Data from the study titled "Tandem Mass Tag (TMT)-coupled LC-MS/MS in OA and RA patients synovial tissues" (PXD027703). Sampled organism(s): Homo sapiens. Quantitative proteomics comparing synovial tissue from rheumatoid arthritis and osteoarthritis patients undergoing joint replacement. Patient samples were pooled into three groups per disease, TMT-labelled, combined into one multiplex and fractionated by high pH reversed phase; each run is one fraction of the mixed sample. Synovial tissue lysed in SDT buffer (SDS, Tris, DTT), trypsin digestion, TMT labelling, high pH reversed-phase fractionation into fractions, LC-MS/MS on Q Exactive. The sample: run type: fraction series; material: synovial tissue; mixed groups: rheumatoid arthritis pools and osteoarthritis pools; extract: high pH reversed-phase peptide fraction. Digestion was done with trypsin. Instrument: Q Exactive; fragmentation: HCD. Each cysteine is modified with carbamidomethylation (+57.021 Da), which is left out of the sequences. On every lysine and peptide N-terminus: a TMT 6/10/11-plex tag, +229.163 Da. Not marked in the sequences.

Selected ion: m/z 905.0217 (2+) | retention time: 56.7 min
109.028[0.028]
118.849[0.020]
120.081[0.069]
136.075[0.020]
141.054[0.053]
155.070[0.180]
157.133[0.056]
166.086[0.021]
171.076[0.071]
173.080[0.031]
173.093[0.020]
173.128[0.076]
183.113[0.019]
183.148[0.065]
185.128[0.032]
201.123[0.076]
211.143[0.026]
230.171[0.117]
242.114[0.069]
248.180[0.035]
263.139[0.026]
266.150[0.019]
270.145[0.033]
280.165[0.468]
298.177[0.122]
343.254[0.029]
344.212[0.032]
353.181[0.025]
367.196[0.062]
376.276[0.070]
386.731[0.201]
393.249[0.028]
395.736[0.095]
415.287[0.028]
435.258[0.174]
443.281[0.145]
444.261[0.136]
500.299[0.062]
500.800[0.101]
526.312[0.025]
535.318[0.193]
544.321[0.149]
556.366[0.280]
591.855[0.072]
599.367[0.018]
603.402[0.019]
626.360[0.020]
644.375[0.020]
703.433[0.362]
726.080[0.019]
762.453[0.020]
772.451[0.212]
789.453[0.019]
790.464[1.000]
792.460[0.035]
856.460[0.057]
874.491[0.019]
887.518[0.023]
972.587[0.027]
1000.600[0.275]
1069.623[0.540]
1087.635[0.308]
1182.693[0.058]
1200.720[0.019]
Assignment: NVIFSPLSISTALAF [99%]
Elemental formula: C83[13C]4H138N17[15N]O23; Theoretical neutral mass: 1808.0287 Da; Mass error: +0.1 ppm; Matched intensity: 65%; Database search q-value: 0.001; Peptide ends: one end was not made by the enzyme
Marked peaks: 120.08 [immonium F]; 157.13 [internal AL-CO]; 166.09 [y1]; 173.09 [internal TA]; 173.13 [internal LS-CO]; 183.11 [internal LS-H2O]; 183.15 [internal PL-CO]; 185.13 [internal AL]; 201.12 [internal LS]; 211.14 [internal PL]; 230.17 [cleaved tag]; 280.17 [internal SPL-H2O]; 298.18 [internal SPL]; 344.21 [b1]; 415.29 [a2]; 443.28 [b2]; 556.37 [b3]; 703.43 [b4]; 772.45 [b5-H2O]; 790.46 [b5]; 887.52 [b6]; 1000.60 [b7]; 1069.62 [b8-H2O]; 1087.64 [b8]; 1200.72 [b9]